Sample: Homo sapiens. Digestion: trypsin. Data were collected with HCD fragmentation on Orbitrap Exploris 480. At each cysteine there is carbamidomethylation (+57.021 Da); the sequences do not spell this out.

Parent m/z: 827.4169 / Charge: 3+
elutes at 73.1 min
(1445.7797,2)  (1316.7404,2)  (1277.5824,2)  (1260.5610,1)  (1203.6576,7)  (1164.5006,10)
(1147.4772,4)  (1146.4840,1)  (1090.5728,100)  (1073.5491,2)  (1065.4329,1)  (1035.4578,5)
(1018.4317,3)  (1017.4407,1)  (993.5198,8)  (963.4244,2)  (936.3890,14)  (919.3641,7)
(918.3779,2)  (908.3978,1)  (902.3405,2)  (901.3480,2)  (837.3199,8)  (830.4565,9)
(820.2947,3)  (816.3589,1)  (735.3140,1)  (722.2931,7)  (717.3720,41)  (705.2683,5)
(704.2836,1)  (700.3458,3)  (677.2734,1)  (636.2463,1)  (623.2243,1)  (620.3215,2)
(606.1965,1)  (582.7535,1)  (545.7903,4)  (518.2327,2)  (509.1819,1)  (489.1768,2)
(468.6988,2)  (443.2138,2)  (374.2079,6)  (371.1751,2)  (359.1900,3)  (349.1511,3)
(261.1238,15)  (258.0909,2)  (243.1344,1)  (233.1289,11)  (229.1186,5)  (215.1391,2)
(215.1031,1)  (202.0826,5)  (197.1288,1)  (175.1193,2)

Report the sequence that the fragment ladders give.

The precursor, m/z 827.4169 with charge state 3+, has neutral mass 2479.229 Da.

y series read C-terminus first; origin at water plus a proton (19.018):
y1 175.1193: +156.1015 = R
y 620.3215: +445.2022 = an unresolved gap
y 717.3720: +97.0505 = P
y 830.4565: +113.0845 = L/I
y 993.5198: +163.0633 = Y
y 1090.5728: +97.0530 = P
y 1203.6576: +113.0848 = L/I
y 1316.7404: +113.0828 = L/I
y 1445.7797: +129.0393 = E
From: last y ion; to: whole peptide (MH+); difference: 1034.46 = an unresolved gap

b-ion ladder, read starting at the N-terminus, from a single proton (1.007):
b2 202.0826: +201.0753 = a mass that would fit N + S
b3 349.1511: +147.0685 = F
b4 509.1819: +160.0308 = C(+57.02)
b5 623.2243: +114.0424 = N
b6 722.2931: +99.0688 = V
b7 837.3199: +115.0268 = D
b8 936.3890: +99.0691 = V
b9 1035.4578: +99.0688 = V
b10 1164.5006: +129.0428 = E
b11 1277.5824: +113.0818 = L/I

From these steps alone: [gap 201.0753]FCNVDVVELLPYLP[gap 445.2022]R. I and L are not distinguished.

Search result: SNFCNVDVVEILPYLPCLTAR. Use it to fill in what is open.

201.0753: SN, 201.075 by calculation
445.2022: C(+57.02)LTA, 445.200 by calculation
Its calculated mass is 2479.224 Da, and the precursor gives 2479.229.

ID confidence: secure, 99%
Identified fragments: 175.1193 -> y1; 197.1288 -> internal LT-18; 202.0826 -> b2; 215.1031 -> internal VD; 215.1391 -> internal LT; 229.1186 -> internal VE; 233.1289 -> internal PY-28; 243.1344 -> internal EI; 258.0909 -> internal PC; 261.1238 -> internal PY; 349.1511 -> b3; 359.1900 -> y6^2+; 371.1751 -> internal LPC; 374.2079 -> internal LPY; 443.2138 -> internal DVVE; 489.1768 -> internal CNVD; 509.1819 -> b4; 545.7903 -> y9^2+; 606.1965 -> b5-17; 620.3215 -> y5; 623.2243 -> b5; 700.3458 -> y6-17; 704.2836 -> b6-18; 705.2683 -> b6-17; 717.3720 -> y6; 722.2931 -> b6; 820.2947 -> b7-17; 830.4565 -> y7; 837.3199 -> b7; 908.3978 -> a8; 918.3779 -> b8-18; 919.3641 -> b8-17; 936.3890 -> b8; 993.5198 -> y8; 1017.4407 -> b9-18; 1018.4317 -> b9-17; 1035.4578 -> b9; 1073.5491 -> y9-17; 1090.5728 -> y9; 1146.4840 -> b10-18; 1147.4772 -> b10-17; 1164.5006 -> b10; 1203.6576 -> y10; 1260.5610 -> b11-17; 1277.5824 -> b11; 1316.7404 -> y11; 1445.7797 -> y12